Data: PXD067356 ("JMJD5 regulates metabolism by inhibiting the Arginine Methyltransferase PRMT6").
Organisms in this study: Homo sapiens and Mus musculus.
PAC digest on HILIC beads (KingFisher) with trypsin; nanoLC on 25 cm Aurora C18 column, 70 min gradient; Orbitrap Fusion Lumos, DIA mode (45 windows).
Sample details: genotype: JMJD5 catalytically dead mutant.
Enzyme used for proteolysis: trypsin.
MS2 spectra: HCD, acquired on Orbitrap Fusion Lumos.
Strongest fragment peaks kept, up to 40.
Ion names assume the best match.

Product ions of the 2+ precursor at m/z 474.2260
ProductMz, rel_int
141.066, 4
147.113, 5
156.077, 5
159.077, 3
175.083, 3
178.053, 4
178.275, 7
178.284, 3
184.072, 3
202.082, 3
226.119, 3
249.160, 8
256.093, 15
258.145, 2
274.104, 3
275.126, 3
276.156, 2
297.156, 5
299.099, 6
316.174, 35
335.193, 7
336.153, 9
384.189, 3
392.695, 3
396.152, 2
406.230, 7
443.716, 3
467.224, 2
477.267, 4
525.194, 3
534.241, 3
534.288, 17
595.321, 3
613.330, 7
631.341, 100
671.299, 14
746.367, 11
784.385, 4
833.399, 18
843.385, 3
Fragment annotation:
147.113 → y1
276.156 → y2
534.241 → y4
671.299 → y5
336.153 → y5(2+)
784.385 → y6
392.695 → y6(2+)
258.145 → y2-H2O
249.160 → a2
Best match: YLHEEEK, 99%
Modifications: none
Formula: C42H62N10O15
Calculated mass: 946.4396 Da
Matched intensity: 15%
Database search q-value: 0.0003
Source protein: Sickle tail protein homolog (KIAA1217, Q5T5P2)
Order not fixed by the main ion series: none